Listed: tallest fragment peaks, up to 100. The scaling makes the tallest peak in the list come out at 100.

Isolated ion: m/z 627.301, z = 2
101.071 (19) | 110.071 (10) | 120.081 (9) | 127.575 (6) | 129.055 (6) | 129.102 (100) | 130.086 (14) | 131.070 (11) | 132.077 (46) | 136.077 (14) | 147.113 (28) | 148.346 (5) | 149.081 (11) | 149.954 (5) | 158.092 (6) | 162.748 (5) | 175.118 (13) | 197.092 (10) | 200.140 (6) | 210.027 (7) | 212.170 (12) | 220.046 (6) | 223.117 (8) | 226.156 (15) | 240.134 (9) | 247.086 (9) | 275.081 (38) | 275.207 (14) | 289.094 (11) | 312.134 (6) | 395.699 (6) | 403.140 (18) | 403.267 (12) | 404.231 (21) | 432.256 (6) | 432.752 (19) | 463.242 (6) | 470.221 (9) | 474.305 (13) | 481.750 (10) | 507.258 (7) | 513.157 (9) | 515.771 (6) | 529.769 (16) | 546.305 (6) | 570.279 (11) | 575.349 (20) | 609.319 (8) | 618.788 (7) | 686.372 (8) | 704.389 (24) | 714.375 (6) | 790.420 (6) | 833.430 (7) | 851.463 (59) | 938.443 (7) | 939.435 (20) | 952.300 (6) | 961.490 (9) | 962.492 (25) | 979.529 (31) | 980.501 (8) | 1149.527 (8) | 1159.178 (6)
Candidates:
* NC[Carbamidomethyl]QFETAQKK (confidence 99%)
Chemical formula: C52H84N16O18S
Monoisotopic mass: 1252.5870 Da
Share of listed intensity explained: 51%
Bonds covered: 9 of 9
Source protein: Disintegrin and metalloproteinase domain-containing protein 17 (ADAM17, P78536)
Location: 524-533
Measured neutral mass: 1252.587 Da
Residues whose order the peaks leave open: none
Annotated peaks:
- y(1)-H2O, 129.10
- y(7), 851.46
- b(2), 275.08
- y(8), 979.53
- y(1), 147.11
- y(8)-NH3, 962.49
- y(6), 704.39
- y(5), 575.35
- Q immonium, 101.07
- b(3), 403.14
- y(1)-NH3, 130.09
- y(2), 275.21
- y(4), 474.31
- y(3), 403.27
- y(9)++, 570.28
- y(8)-NH3++, 481.75
- a(2), 247.09
- F immonium, 120.08
- precursor-NH3++, 618.79

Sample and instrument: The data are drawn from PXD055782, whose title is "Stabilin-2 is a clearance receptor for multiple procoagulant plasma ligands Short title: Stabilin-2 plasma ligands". This one is from Homo sapiens. Experimental condition: material: cultured cells incubated with human plasma; treatment: human plasma and biotin (TurboID proximity labeling); extract: streptavidin pull-down of biotinylated proteins. For digestion, trypsin was used. How were the spectra acquired? On Q Exactive, using HCD.